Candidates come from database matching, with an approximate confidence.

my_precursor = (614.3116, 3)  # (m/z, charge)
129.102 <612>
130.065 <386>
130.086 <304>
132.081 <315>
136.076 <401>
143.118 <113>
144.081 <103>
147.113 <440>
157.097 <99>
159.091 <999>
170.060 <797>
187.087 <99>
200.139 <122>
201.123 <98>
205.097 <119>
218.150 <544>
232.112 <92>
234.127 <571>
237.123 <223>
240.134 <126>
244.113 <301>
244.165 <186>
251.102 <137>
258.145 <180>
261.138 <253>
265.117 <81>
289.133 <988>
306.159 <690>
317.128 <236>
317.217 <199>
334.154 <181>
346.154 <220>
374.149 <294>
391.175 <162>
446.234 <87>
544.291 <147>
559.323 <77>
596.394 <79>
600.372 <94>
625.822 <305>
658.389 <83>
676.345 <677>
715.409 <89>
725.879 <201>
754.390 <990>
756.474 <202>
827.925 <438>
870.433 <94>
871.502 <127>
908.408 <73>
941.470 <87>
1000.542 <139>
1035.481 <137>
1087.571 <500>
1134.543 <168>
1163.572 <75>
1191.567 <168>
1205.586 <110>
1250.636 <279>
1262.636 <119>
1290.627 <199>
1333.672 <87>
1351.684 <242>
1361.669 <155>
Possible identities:
* WFGVTYSEDRPSVVAK | 99%
Molecular formula: C85H125N21O25 | Calculated mass: 1839.9155 Da | Precursor error: -1.4 ppm | Explained intensity: 60% | Precursor neutral mass: 1839.913 Da
Assignments: {"y1-H2O": 129.102, "y1-NH3": 130.086, "immonium Y": 136.076, "y1": 147.113, "internal GV": 157.097, "immonium W": 159.091, "y2-H2O": 200.139, "y2-NH3": 201.123, "internal FG": 205.097, "y2": 218.150, "internal TY-CO": 237.123, "internal GVT-H2O": 240.134, "internal YS": 251.102, "internal GVT": 258.145, "internal TY": 265.117, "a2": 306.159, "y3": 317.217, "b2": 334.154, "b3": 391.175, "y10++": 544.291, "y6": 600.372, "y11++": 625.822, "y12++": 676.345, "y13++": 725.879, "y14++": 754.390, "y7": 756.474, "y15++": 827.925, "y8": 871.502, "y9": 1000.542, "y10": 1087.571, "y11": 1250.636, "y12-H2O": 1333.672, "y12": 1351.684}

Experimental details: Species of origin: Segatella baroniae B14. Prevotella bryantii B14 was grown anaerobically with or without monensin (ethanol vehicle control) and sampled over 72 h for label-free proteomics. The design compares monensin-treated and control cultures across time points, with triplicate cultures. The digesting enzyme was trypsin. Which instrument and fragmentation? Q Exactive HF and HCD.